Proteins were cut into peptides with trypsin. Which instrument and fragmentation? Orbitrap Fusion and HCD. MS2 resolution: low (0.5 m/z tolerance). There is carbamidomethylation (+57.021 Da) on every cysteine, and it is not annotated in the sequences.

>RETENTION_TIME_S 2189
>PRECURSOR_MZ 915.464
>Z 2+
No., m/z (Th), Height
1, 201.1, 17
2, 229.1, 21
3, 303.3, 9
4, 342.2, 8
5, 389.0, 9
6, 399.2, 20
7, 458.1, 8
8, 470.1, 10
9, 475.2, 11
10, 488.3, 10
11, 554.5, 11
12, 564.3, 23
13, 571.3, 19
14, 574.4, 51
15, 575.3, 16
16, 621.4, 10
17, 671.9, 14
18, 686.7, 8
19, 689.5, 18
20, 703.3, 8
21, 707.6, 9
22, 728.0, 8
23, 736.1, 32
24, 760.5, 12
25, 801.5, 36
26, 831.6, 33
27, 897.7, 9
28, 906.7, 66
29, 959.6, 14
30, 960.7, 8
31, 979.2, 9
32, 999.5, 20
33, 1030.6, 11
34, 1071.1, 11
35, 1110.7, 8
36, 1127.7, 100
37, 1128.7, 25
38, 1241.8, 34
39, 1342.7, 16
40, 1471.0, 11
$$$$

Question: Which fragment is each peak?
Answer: {"201.1": "a(2)", "229.1": "b(2)", "303.3": "y(2)", "342.2": "b(3)-H2O", "399.2": "b(4)-H2O", "488.3": "b(5)", "564.3": "y(11)++", "571.3": "b(6)-H2O", "574.4": "y(5)", "575.3": "y(5) iso1", "621.4": "y(12)++", "671.9": "y(13)++", "689.5": "y(6)", "703.3": "b(7)", "707.6": "y(14)++", "736.1": "y(15)++", "760.5": "y(7)", "801.5": "y(16)++", "831.6": "y(8)", "906.7": "p-H2O++", "959.6": "y(9)", "960.7": "y(9) iso1", "999.5": "b(10)", "1030.6": "y(10)", "1110.7": "y(11)-NH3", "1127.7": "y(11)", "1128.7": "y(11) iso1", "1241.8": "y(12)", "1342.7": "y(13)", "1471.0": "y(15)"}

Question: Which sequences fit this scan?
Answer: EVMGATNPAQAADGTIRK (almost certain)

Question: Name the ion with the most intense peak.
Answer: m/z 1127.7 represents y(11), namely the last 11 residues (PAQAADGTIRK), charge 1+.

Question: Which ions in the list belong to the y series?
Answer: y2, y5, y6, y7, y8, y9, y10, y11, y12, y13, y14, y15 and y16.

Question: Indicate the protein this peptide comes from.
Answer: Nucleoside diphosphate kinase (ndk, A9W4A4), residues 88 to 105.

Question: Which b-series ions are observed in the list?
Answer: b2, b5, b7 and b10.